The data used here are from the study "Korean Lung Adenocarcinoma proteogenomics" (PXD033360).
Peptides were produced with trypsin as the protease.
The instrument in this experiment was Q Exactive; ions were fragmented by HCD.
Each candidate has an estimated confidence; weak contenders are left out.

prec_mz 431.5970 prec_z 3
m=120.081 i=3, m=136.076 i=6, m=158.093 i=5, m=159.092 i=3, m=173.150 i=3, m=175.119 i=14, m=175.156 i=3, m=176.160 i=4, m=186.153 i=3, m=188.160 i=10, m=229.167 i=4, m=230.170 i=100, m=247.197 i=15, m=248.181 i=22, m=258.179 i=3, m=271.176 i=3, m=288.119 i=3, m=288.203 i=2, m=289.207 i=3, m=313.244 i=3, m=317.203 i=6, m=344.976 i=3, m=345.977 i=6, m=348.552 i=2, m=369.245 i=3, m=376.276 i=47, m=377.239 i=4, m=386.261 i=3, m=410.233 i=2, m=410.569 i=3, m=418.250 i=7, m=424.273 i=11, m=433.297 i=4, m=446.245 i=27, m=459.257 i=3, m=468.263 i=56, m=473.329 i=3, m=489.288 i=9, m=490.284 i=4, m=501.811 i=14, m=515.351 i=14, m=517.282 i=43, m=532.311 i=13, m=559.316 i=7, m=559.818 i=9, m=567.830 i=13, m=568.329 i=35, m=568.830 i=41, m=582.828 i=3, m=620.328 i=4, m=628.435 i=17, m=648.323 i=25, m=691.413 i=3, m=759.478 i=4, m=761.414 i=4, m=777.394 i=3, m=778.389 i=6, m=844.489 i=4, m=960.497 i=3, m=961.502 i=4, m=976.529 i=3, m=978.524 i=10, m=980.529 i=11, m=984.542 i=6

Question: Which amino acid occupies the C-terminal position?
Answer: Lysine, written K.

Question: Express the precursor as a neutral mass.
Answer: In daltons, 1291.769, from (m/z − 1.00728) × 3.

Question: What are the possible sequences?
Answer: [+229.1629]-SEAMLRK[+229.1629] (confidence 99%)

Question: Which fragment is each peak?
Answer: 376.28 -> y1 | 424.27 -> y5++ | 317.20 -> b1 | 446.25 -> b2 | 517.28 -> b3 | 648.32 -> b4 | 761.41 -> b5 | 459.26 -> b6++ | 515.35 -> y2-NH3 | 258.18 -> y2-NH3++ | 628.44 -> y3-NH3 | 759.48 -> y4-NH3 | 289.21 -> a1 | 418.25 -> a2 | 489.29 -> a3 | 620.33 -> a4 | 230.17 -> intact tag